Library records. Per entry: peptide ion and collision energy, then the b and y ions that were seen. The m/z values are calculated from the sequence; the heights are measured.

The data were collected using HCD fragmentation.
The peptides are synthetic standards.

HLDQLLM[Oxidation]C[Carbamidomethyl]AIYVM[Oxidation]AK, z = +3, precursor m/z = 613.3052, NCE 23
147.113 3% = y1
218.150 1% = y2
251.150 2% = b2
304.164 6% = b5++
314.162 2% = y5++
360.706 34% = b6++
365.185 14% = y3
370.704 13% = y6++
434.223 54% = b7++
464.254 22% = y4
486.238 17% = y8++
494.236 16% = b4
514.239 20% = b8++
549.757 33% = b9++
559.756 46% = y9++
606.299 12% = b10++
607.320 96% = b5
616.298 13% = y10++
627.317 100% = y5
672.840 6% = y11++
687.831 2% = b11++
720.404 72% = b6
740.401 89% = y6
811.438 44% = y7
846.401 3% = b14++
867.439 30% = b7
971.469 54% = y8
1027.470 7% = b8
1098.507 20% = b9
1118.504 17% = y9
1211.591 3% = b10

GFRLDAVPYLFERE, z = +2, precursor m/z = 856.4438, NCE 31
148.060 3% = y1
205.097 8% = b2
304.162 33% = y2
361.198 28% = b3
428.737 10% = b8++
433.204 4% = y3
474.282 7% = b4
510.269 4% = b9++
566.811 4% = b10++
580.273 7% = y4
589.309 100% = b5
640.345 3% = b11++
660.346 14% = b6
693.357 6% = y5
754.399 5% = y12++
759.415 44% = b7
782.917 29% = b13++
827.933 4% = y13++
953.473 64% = y7
1019.531 16% = b9
1052.541 12% = y8
1123.578 63% = y9
1132.615 15% = b10
1238.605 15% = y10
1279.683 6% = b11
1351.689 17% = y11
1408.726 10% = b12

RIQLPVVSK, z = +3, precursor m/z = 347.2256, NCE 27
147.113 24% = y1
199.629 9% = b3++
234.145 28% = y2
256.171 1% = b4++
265.171 29% = y5++
270.192 20% = b2
333.213 30% = y3
398.251 100% = b3
432.282 14% = y4
511.335 36% = b4
529.334 55% = y5
707.456 2% = b6

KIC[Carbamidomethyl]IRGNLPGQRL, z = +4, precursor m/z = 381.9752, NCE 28
132.102 5% = y1
242.186 1% = b2
285.672 50% = y5++
288.203 3% = y2
336.205 1% = b5++
364.715 2% = b6++
399.235 14% = y7++
416.262 15% = y3
421.737 100% = b7++
473.283 81% = y4
478.279 46% = b8++
515.301 1% = b4
570.336 51% = y5
842.466 4% = b7

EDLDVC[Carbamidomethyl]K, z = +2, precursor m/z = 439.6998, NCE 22
147.113 16% = y1
245.077 11% = b2
261.123 1% = y4++
307.143 56% = y2
317.665 30% = y5++
358.161 1% = b3
375.179 2% = y6++
406.212 51% = y3
473.188 1% = b4
521.239 100% = y4
572.256 1% = b5
634.323 28% = y5
732.287 1% = b6
749.350 6% = y6

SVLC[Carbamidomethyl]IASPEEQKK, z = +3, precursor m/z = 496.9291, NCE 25
147.113 4% = y1
187.108 27% = b2
275.208 1% = y2
300.192 3% = b3
379.706 9% = y6++
403.266 1% = y3
423.222 5% = y7++
458.740 6% = y8++
460.222 1% = b4
515.282 16% = y9++
532.309 1% = y4
573.307 1% = b5
595.298 36% = y10++
644.344 1% = b6
651.840 100% = y11++
701.374 1% = y12++
758.404 19% = y6
828.428 3% = b8
845.436 9% = y7
916.473 13% = y8
957.471 3% = b9
1029.557 7% = y9

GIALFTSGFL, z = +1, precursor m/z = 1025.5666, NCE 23
242.150 13% = b3
279.170 3% = y2
336.192 3% = y3
355.234 23% = b4
423.224 6% = y4
502.302 35% = b5
524.271 39% = y5
603.350 45% = b6
671.340 51% = y6
690.382 34% = b7
747.404 42% = b8
784.424 31% = y7
855.461 25% = y8
894.472 100% = b9

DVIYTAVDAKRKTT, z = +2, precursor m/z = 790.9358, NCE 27
215.103 74% = b2
328.187 96% = b3
349.208 7% = y3
459.772 2% = y8++
491.250 19% = b4
495.291 9% = y9++
505.309 19% = y4
545.814 32% = y10++
592.298 14% = b5
627.346 100% = y11++
633.404 12% = y5
663.335 12% = b6
680.883 34% = b12++
683.888 89% = y12++
704.441 54% = y6
731.407 33% = b13++
733.422 21% = y13++
762.403 8% = b7
819.468 59% = y7
877.430 3% = b8
918.537 53% = y8
989.574 66% = y9
1090.621 84% = y10
1232.663 5% = b11
1253.685 71% = y11
1366.769 10% = y12

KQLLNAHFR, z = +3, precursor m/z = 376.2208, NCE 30
175.119 90% = y1
230.127 43% = y3++
257.161 8% = b2
265.645 22% = y4++
322.187 85% = y2
322.667 21% = y5++
379.209 32% = y6++
435.751 21% = y7++
459.246 81% = y3
483.329 12% = b4
530.283 60% = y4
644.326 100% = y5
757.410 60% = y6
870.494 8% = y7

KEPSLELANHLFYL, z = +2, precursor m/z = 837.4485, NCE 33
132.102 4% = y1
258.145 26% = b2
295.165 37% = y2
399.224 6% = b7++
442.230 6% = b4
442.234 6% = y3
555.314 6% = b5
555.318 6% = y4
560.293 100% = b10++
560.295 100% = y9++
616.835 49% = b11++
616.837 49% = y10++
684.356 6% = b6
690.370 31% = b12++
692.377 10% = y5
708.880 8% = y12++
771.901 8% = b13++
797.440 7% = b7
806.420 5% = y6
868.477 7% = b8
877.457 7% = y7
982.520 33% = b9
990.541 6% = y8
1119.579 17% = b10
1119.583 17% = y9
1232.663 11% = b11
1232.667 11% = y10
1319.699 4% = y11
1416.752 17% = y12

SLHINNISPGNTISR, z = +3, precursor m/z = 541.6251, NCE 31
175.119 2% = y1
201.123 3% = b2
262.151 2% = y2
283.158 1% = b5++
338.182 11% = b3
340.180 11% = b6++
372.704 39% = y7++
375.235 4% = y3
396.722 3% = b7++
416.220 5% = y8++
440.238 7% = b8++
451.266 6% = b4
476.283 4% = y4
565.309 7% = b5
590.326 7% = y5
647.347 19% = y6
679.352 54% = b6
681.362 1% = b13++
744.400 100% = y7
792.436 11% = b7
831.432 33% = y8
879.468 6% = b8

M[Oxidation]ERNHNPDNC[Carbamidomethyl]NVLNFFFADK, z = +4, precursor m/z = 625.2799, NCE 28
147.113 10% = y1
333.177 7% = y3
375.489 4% = b9+++
399.669 9% = b6++
428.833 8% = b10+++
466.847 5% = b11+++
480.245 13% = y4
499.870 13% = b12+++
505.709 7% = b8++
562.731 19% = b9++
627.314 23% = y5
642.746 20% = b10++
699.767 100% = b11++
749.302 68% = b12++
774.382 25% = y6
798.331 5% = b6
805.844 9% = b13++
862.865 12% = b14++
888.425 63% = y7
1001.509 30% = y8